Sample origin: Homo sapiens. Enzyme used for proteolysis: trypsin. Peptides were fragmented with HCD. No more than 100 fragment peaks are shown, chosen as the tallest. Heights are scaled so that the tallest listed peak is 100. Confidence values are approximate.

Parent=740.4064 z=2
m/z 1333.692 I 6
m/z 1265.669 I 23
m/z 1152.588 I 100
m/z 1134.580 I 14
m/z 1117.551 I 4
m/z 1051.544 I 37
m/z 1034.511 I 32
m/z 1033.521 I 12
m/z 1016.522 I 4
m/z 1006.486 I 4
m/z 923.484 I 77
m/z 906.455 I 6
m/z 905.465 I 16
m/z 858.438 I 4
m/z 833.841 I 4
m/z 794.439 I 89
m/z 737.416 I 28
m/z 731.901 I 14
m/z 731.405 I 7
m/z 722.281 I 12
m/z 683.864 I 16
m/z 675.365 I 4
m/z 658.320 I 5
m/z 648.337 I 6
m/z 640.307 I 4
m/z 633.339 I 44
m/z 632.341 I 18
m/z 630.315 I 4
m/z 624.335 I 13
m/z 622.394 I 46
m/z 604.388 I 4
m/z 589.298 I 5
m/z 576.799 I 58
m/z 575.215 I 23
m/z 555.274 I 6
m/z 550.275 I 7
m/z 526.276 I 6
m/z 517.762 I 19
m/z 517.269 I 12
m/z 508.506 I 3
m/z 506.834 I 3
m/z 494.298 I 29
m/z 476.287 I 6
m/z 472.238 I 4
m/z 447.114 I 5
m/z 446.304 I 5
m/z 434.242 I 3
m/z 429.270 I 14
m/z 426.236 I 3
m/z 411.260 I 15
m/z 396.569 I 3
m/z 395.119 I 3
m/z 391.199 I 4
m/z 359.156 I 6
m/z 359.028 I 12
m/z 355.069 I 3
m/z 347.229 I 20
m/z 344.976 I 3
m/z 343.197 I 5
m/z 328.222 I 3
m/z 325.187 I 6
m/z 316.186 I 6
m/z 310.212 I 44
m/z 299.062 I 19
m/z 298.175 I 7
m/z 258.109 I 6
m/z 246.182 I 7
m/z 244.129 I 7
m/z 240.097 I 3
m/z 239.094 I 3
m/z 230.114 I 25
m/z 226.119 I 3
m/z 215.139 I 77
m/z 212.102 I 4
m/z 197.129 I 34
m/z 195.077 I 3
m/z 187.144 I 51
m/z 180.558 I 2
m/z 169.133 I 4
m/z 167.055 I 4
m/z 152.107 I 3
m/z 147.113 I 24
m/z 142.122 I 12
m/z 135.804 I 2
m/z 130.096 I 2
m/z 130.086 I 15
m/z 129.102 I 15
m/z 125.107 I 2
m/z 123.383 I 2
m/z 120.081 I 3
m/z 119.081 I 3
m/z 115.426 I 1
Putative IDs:
1. LTITQEGN[+0.9840]KFTVK, high
Chemical formula: C66H110N16O22; Bonds covered: 12 of 12; Protein: Fatty acid-binding protein, intestinal (FABP2, P12104); Organism: Homo sapiens; Neutral mass: 1478.798 Da
Explained peaks: 120.081 [imm. F] | 129.102 [y1-H2O] | 130.086 [y1-NH3] | 147.113 [y1] | 187.144 [a2] | 197.129 [b2-H2O] | 212.102 [TQ-H2O internal] | 215.139 [b2] | 230.114 [TQ internal] | 240.097 [QE-H2O internal] | 244.129 [N[+0.9840]K internal] | 246.182 [y2] | 258.109 [QE internal] | 298.175 [TIT-H2O internal] | 310.212 [b3-H2O] | 316.186 [TIT internal] | 325.187 [ITQ-H2O internal] | 328.222 [b3] | 343.197 [ITQ internal] | 347.229 [y3] | 359.156 [TQE internal] | 391.199 [N[+0.9840]KF internal] | 411.260 [b4-H2O] | 429.270 [b4] | 472.238 [ITQE internal] | 476.287 [y4-H2O] | 494.298 [y4] | 517.269 [y9-H2O(2+)] | 517.762 [y9-NH3(2+)] | 526.276 [y9(2+)] | 576.799 [y10(2+)] | 604.388 [y5-H2O] | 622.394 [y5] | 624.335 [y11-H2O(2+)] | 633.339 [y11(2+)] | 683.864 [y12(2+)] | 731.405 [parent-H2O(2+)] | 731.901 [parent-NH3(2+)] | 737.416 [y6] | 794.439 [y7] | 905.465 [y8-H2O] | 906.455 [y8-NH3] | 923.484 [y8] | 1033.521 [y9-H2O] | 1034.511 [y9-NH3] | 1051.544 [y9] | 1134.580 [y10-H2O] | 1152.588 [y10] | 1265.669 [y11] | 1333.692 [b12]